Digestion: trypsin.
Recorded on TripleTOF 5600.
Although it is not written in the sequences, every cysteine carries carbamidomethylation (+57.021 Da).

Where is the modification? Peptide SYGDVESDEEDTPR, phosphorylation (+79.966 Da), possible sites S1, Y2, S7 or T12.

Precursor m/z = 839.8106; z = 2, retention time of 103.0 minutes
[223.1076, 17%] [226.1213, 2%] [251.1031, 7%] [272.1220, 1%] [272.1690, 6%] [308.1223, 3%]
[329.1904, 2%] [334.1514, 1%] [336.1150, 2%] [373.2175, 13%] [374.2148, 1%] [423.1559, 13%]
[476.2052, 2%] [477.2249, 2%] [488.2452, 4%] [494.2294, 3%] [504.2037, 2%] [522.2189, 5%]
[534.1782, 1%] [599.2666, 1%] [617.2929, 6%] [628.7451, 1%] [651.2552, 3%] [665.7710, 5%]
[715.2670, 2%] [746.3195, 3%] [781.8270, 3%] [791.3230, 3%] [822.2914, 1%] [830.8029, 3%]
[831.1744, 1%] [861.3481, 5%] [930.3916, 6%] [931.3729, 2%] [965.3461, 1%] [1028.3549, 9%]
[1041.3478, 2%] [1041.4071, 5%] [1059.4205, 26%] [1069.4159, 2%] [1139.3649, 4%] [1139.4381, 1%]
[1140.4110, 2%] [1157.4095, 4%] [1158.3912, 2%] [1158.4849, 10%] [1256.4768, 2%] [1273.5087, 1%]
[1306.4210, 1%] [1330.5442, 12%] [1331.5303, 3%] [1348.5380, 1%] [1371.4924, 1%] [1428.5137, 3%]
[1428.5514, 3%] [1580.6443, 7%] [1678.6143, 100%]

It is on S7, making the peptide SYGDVES(+79.97)DEEDTPR. Looking at b2 at 251.1031, b4 at 423.1559 and y8 at 1028.3549, the match is with S7, not with Y2. Agreement with y3 at 373.2175, y5 at 617.2929 and y7 at 861.3481 is found for S7 but not for T12. It is S7, and not S1, that fits b2 at 251.1031, b4 at 423.1559 and y8 at 1028.3549.

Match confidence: secure
Fragment annotation: 223.1076: a2, 251.1031: b2, 272.1220: int GDV, 272.1690: y2, 308.1223: b3, 373.2175: y3, 423.1559: b4, 488.2452: y4, 504.2037: b5-H2O, 522.2189: b5, 599.2666: y5-H2O, 617.2929: y5, 628.7451: y10 2+, 651.2552: b6, 665.7710: y12-H3PO4 2+, 746.3195: y6, 830.8029: precursor-H2O 2+, 861.3481: y7, 930.3916: y8-H3PO4, 1028.3549: y8, 1059.4205: y9-H3PO4, 1157.4095: y9, 1158.4849: y10-H3PO4, 1256.4768: y10, 1273.5087: y11-H3PO4, 1306.4210: b11, 1330.5442: y12-H3PO4, 1371.4924: y11, 1428.5137: y12, 1678.6143: precursor